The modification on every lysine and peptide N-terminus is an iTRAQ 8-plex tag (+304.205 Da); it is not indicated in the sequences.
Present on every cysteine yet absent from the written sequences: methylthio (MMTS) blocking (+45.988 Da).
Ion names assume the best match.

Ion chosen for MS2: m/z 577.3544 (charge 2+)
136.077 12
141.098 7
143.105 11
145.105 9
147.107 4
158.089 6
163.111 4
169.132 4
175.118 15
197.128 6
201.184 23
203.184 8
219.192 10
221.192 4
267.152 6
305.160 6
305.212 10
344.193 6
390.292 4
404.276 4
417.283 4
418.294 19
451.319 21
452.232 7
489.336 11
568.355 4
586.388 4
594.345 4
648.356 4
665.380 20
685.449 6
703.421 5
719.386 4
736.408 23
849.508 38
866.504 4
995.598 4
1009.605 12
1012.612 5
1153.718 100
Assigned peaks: 736.41 is y6; 665.38 is y5; 418.29 is b1; 175.12 is y1; 489.34 is b2; 305.21 is whole tag; 452.23 is y3-NH3; 305.16 is y2-NH3; 685.45 is b4; 344.19 is internal-PVF; 719.39 is y6-NH3; 568.36 is prec-H2O^2; 648.36 is y5-NH3; 586.39 is b3
Candidate sequences: {"IAPVFFR": "almost certain"}
Chemical formula: C50[13C]7H88N13[15N]O11
Precursor error: -1.7 ppm
Bonds covered: 5 of 6
Observed mass: 1152.694 Da
Order not fixed by the main ion series: none

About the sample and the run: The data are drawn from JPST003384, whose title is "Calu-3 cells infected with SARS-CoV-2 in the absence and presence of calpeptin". The biological material was derived from Homo sapiens. Recorded for this sample: strain: Calu-3; material: cells. Protease for the digest: trypsin. Tandem mass spectra were obtained on TripleTOF 5600.